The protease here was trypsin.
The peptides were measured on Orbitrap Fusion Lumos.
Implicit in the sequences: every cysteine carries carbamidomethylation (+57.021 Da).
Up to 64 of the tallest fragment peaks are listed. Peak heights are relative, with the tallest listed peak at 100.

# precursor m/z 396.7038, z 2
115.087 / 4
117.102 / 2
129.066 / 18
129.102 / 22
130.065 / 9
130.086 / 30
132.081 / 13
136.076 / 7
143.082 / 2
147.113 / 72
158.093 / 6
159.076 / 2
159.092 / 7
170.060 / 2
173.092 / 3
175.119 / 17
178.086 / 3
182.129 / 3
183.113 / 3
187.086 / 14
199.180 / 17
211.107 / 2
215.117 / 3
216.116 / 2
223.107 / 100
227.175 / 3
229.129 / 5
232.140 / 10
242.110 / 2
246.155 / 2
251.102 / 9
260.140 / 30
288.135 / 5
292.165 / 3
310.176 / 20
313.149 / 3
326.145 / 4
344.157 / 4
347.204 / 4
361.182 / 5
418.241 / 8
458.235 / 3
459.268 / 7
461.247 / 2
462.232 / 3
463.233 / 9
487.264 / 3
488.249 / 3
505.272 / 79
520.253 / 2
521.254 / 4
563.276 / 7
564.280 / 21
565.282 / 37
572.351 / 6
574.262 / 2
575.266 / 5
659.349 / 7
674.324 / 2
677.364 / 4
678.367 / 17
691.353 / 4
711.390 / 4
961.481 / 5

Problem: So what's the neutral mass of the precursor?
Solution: 791.393 Da, where the mass equals 2 times (m/z − 1.00728).

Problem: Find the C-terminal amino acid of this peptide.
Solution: That is arginine (R).

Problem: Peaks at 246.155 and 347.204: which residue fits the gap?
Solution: The match is threonine (T): gap 101.049, residue mass 101.048.

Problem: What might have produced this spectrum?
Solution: {"TWSATAR": 0.99}

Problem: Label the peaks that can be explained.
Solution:
| m/z | ion |
|---|---|
| 505.272 | y5 |
| 260.140 | a2 |
| 175.119 | y1 |
| 418.241 | y4 |
| 159.092 | imm W |
| 158.093 | y1-NH3 |
| 288.135 | b2 |
| 229.129 | y2-NH3 |
| 691.353 | y6 |
| 347.204 | y3 |
| 487.264 | y5-H2O |
| 488.249 | y5-NH3 |
| 674.324 | y6-NH3 |
| 246.155 | y2 |

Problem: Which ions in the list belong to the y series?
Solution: y1, y2, y3, y4, y5 and y6.

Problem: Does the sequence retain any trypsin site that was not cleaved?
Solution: Zero.

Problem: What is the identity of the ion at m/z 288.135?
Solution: For m/z 288.135, the assignment is b2: the first 2 residues (TW), charge 1+.

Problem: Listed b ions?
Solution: b2.